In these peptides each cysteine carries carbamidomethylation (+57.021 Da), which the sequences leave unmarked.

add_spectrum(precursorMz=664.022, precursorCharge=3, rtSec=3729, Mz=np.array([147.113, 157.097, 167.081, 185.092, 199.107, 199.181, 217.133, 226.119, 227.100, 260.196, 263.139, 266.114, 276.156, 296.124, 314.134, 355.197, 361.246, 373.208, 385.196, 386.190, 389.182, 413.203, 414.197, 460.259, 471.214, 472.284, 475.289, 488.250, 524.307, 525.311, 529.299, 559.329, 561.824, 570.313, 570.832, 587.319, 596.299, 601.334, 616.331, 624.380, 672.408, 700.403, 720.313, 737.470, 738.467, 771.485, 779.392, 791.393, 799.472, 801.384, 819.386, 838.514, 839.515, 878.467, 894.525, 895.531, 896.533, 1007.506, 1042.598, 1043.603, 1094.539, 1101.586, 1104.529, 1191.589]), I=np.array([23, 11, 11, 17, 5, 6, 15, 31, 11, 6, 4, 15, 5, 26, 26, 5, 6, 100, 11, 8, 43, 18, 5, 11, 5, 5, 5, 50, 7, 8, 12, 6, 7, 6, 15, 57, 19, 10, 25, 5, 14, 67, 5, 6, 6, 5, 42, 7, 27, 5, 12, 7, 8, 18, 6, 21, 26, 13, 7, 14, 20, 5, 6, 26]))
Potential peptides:
  PQYVVLVPSEVYSGVPEK (prob. 0.99)
Chemical formula: C93H144N20O28
Matched intensity: 73%
Backbone bonds with an ion: 15 of 17
Residues the ladder does not order: P1-Q2, G14-V15
Identified fragments:
147.113	y1
157.097	int GV
167.081	int PS-H2O
185.092	int PS
226.119	b2
263.139	int YV
276.156	y2
296.124	int PSE-H2O
314.134	int PSE
355.197	y3-H2O
373.208	y3
389.182	b3
413.203	int VPSE
460.259	a4
475.289	int YVVL
488.250	b4
529.299	y5
587.319	b5
596.299	y11 2+
616.331	y6
672.408	a6
700.403	b6
779.392	y7
799.472	b7
878.467	y8
896.533	b8
1007.506	y9
1094.539	y10
1191.589	y11

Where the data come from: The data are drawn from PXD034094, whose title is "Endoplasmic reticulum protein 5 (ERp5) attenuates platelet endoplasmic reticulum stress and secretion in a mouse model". Organism of origin: Mus musculus. Sample conditions: genotype: wild type; material: platelet releasate; treatment: thrombin 0.5 U/ml; time: 5 min; sex: male. The digestion used trypsin. The instrument was Q Exactive HF, and the fragmentation method was HCD.